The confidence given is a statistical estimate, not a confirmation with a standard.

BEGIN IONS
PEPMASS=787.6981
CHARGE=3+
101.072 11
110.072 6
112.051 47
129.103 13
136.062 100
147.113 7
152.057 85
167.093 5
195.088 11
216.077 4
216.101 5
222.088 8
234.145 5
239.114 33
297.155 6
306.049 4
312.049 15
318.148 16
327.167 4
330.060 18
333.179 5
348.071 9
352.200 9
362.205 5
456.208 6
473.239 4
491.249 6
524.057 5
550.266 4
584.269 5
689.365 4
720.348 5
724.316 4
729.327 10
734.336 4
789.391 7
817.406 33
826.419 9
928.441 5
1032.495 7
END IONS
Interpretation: THLS[Phospho]EKEPAQQSQPTQEQSK [90%]; else THLSEKEPAQQS[Phospho]QPTQEQSK [5%]
Localization is not certain.
PTMs: phosphorylation on S4; Precursor mass error: +3.4 ppm; Precursor neutral mass: 2360.072 Da; Stretches of unproven order: T1-H2, S4-Q11, T15-Q16
Fragment assignments under the best match:
101.072  imm Q
110.072  imm H
129.103  y1-H2O
147.113  y1
234.145  y2
239.114  b2
297.155  int. PAQ
327.167  int. QPT
352.200  b3
362.205  y3
456.208  int. PTQE
473.239  y8++
491.249  y4
550.266  b5-H3PO4
584.269  int. PTQEQ
720.348  y6
817.406  y7
928.441  y8-NH3
1032.495  y9

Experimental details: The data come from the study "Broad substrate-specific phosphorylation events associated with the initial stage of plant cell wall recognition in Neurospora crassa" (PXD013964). Material from Neurospora crassa was analysed. The enzyme used for digestion was trypsin. Measurements were performed with Q Exactive as the instrument.